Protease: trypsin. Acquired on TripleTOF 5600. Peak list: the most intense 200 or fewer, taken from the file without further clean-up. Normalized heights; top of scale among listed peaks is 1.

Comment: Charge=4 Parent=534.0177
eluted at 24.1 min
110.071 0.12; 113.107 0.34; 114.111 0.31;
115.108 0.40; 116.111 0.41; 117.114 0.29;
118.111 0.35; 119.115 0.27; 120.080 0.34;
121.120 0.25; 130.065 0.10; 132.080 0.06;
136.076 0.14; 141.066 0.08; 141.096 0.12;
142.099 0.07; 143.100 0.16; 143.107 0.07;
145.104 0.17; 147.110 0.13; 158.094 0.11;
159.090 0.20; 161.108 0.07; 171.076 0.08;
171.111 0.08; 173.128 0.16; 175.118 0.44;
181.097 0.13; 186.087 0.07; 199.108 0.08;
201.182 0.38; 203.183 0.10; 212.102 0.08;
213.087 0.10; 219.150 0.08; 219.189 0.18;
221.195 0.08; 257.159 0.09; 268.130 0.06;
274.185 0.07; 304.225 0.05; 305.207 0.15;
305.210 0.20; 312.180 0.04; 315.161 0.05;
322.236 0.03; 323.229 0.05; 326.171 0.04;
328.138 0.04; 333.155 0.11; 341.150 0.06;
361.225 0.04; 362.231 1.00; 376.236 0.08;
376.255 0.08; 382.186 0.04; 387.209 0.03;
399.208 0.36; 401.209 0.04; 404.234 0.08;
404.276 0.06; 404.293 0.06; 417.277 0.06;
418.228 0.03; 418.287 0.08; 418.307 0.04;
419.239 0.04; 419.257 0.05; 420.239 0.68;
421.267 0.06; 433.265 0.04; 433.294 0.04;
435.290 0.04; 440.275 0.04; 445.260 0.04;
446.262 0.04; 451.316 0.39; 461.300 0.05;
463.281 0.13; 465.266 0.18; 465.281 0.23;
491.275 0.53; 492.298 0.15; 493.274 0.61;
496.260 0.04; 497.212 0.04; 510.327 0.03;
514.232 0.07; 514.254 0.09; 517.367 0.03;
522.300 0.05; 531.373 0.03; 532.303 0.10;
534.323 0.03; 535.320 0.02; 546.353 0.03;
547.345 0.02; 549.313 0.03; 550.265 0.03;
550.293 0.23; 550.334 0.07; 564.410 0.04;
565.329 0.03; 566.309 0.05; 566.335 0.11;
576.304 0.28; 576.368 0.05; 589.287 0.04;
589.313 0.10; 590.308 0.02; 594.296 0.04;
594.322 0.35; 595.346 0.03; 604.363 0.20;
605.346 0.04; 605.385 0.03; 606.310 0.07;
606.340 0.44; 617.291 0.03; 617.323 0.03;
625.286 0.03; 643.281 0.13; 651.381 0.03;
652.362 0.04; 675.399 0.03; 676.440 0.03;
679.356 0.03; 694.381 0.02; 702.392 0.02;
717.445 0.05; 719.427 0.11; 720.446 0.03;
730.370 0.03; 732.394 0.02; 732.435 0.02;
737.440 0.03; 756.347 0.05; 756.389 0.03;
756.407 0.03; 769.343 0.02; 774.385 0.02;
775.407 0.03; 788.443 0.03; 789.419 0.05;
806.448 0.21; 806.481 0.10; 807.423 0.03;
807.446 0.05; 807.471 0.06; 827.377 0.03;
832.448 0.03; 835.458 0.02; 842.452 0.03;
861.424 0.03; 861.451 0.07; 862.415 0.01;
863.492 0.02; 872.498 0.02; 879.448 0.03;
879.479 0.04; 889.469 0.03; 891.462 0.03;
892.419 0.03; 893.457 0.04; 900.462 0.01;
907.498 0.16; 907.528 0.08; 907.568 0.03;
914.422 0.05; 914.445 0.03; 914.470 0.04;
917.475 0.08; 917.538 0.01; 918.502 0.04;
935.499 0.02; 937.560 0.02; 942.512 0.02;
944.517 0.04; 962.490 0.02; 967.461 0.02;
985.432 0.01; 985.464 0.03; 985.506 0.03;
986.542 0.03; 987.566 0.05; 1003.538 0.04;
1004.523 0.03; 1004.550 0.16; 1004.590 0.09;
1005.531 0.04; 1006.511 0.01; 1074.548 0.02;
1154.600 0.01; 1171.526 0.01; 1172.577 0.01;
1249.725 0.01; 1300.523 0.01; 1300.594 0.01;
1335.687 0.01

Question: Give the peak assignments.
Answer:
175.118,y1 +R
312.180,y2 +H
399.208,y3 +S
514.232,y4 +N(deam)
643.281,y5 +E
914.422,y8 +SAI
985.464,y9 +A
1171.526,y10 +W
1300.594,y11 +E
420.239,b1 +(itraq8)-D
491.275,b2 +A
604.363,b3 +I
675.399,b4 +A
962.490,b7 +GTE
158.094,y1-NH3
382.186,y3-NH3
497.212,y4-NH3
967.461,y9-H2O
756.347,y14-H2O 2+
463.281,a2
576.368,a3
110.071,H immonium
159.090,W immonium
305.210,cleaved tag
113.107,reporter
114.111,reporter
115.108,reporter
116.111,reporter
117.114,reporter
118.111,reporter
119.115,reporter
121.120,reporter

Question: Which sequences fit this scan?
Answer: (itraq8)-DAIAGTEWASAIEN(deam)SHR
Est. probability: 99%